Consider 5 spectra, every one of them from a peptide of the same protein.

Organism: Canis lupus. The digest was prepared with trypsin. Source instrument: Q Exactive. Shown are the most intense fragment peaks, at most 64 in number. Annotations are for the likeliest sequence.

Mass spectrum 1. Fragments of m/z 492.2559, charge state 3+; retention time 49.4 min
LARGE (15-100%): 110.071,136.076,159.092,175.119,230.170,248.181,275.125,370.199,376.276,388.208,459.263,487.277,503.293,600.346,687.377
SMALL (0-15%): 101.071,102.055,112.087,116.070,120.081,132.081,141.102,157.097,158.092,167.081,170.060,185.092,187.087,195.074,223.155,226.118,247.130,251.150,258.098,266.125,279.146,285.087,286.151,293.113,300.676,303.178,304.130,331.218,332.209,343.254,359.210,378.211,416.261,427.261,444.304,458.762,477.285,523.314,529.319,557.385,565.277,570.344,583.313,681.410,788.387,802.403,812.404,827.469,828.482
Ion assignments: y1 +R at 175.119, y2 +Q at 303.178, y3 +L at 416.261, y4 +S at 503.293, y5 +P at 600.346, y5²⁺ at 300.676, y6 +S at 687.377, y7 +D at 802.403, b2 +HH at 275.125, b3 +I at 388.208, b4 +V at 487.277, b6 +WD at 788.387, y1-NH3 at 158.092, y2-NH3 at 286.151, y5-NH3 at 583.313, b3-H2O at 370.199, a2 at 247.130, int SP-CO at 157.097, int SP-H2O at 167.081, int SP at 185.092, int HI-CO at 223.155, int HI at 251.150, imm(Q) at 101.071, imm(H) at 110.071, imm(R-NH3) at 112.087, imm(W) at 159.092
Rank 1: HHIVWDSPSLQR, probability 0.99

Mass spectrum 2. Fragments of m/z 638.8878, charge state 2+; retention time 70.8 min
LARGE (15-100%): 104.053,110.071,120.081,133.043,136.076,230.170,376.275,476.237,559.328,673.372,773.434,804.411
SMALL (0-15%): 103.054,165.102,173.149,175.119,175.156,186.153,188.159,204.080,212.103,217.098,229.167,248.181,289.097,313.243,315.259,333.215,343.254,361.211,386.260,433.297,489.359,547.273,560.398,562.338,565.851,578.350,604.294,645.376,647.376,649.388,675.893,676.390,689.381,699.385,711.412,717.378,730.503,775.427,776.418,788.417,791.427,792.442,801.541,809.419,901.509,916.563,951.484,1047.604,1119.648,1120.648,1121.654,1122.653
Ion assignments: y1 +K(tmt) at 376.275, y2 +L at 489.359, y3 +A at 560.398, y5 +GL at 730.503, y6 +A at 801.541, y7 +D at 916.563, b1 +(tmt)-M at 361.211, b2 +D at 476.237, b3 +A at 547.273, b4 +G at 604.294, b5 +L at 717.378, b6 +A at 788.417, b7 +L at 901.509, a1 at 333.215, a5 at 689.381, imm(M) at 104.053, intact tag at 230.170
Rank 1: (tmt)-MDAGLALK(tmt), probability 0.99

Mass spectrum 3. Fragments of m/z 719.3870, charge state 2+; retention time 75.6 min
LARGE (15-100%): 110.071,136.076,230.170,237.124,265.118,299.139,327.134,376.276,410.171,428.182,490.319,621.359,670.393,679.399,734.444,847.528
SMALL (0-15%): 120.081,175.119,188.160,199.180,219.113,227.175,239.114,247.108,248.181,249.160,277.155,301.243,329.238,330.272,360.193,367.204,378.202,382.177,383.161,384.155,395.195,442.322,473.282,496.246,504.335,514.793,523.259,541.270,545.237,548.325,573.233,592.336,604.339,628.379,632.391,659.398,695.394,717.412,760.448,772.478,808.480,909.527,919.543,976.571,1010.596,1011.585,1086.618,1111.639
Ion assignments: y1 +K(tmt) at 376.276, y2 +N at 490.319, y3 +M at 621.359, y4 +I at 734.444, y5 +L at 847.528, y6 +Y at 1010.596, y7 +T at 1111.639, b2 +YY at 327.134, b3 +T at 428.182, y3-NH3 at 604.339, y4-NH3 at 717.412, b3-H2O at 410.171, b4-H2O at 573.233, a2 at 299.139, int LI-CO at 199.180, int LI at 227.175, int YT-CO at 237.124, int YT-H2O at 247.108, int YL-CO at 249.160, int YT at 265.118, int YL at 277.155, int TYL-H2O at 360.193, int TYL at 378.202, int YTYL at 541.270, imm(Y) at 136.076, intact tag at 230.170
Rank 1: YYTYLIMNK(tmt), probability 0.99

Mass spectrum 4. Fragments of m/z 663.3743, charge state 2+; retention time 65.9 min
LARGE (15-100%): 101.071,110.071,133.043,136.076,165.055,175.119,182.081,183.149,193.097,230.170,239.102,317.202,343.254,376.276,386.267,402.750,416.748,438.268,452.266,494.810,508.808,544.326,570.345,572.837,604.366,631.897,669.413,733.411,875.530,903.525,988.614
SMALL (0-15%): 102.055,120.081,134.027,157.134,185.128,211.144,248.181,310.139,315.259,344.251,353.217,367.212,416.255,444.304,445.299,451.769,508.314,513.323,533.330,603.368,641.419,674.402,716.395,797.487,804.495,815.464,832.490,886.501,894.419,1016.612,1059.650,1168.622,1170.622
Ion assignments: y1 +Y at 182.081, y2 +G at 239.102, y3 +A at 310.139, b1 +(tmt)-R at 386.267, b5 at 832.490, b5²⁺ at 416.748, b6 +A at 903.525, b6²⁺ at 452.266, b7 +I at 1016.612, b7²⁺ at 508.808, b8²⁺ +A at 544.326, b9²⁺ +G at 572.837, b4-NH3 at 716.395, b5-NH3 at 815.464, b6-NH3 at 886.501, a5 at 804.495, a6 at 875.530, a7 at 988.614, int AI-CO at 157.134, int AI at 185.128, imm(Y) at 136.076, intact tag at 230.170
Rank 1: (tmt)-RPYSVAIAGY, probability 0.99

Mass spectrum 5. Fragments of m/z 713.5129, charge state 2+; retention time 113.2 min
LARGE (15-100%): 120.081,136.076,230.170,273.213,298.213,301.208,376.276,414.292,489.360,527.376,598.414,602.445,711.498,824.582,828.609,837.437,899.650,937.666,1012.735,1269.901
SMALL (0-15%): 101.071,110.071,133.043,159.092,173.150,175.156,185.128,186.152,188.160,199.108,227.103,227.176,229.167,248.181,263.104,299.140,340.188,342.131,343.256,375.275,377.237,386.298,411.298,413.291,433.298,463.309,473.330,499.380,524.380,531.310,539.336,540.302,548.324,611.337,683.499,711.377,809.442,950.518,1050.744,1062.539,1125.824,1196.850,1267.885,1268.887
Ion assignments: y1 +K(tmt) at 376.276, y2 +L at 489.360, y3 +L at 602.445, y5 +LL at 828.609, y6 +A at 899.650, y7 +L at 1012.735, y8 +L at 1125.824, b1 +(tmt)-A at 301.208, b2 +L at 414.292, b3 +L at 527.376, b4 +A at 598.414, b5 +L at 711.498, b6 +L at 824.582, b7 +L at 937.666, b8 +L at 1050.744, a1 at 273.213, a2 at 386.298, a3 at 499.380, a5 at 683.499, int LA at 185.128, int LL at 227.176, int LLA at 298.213, int LLAL at 411.298, intact tag at 230.170
Rank 1: (tmt)-ALLALLLLK(tmt), probability 0.99

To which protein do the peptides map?
Complement C3 (C3, A0A8C0NYP3).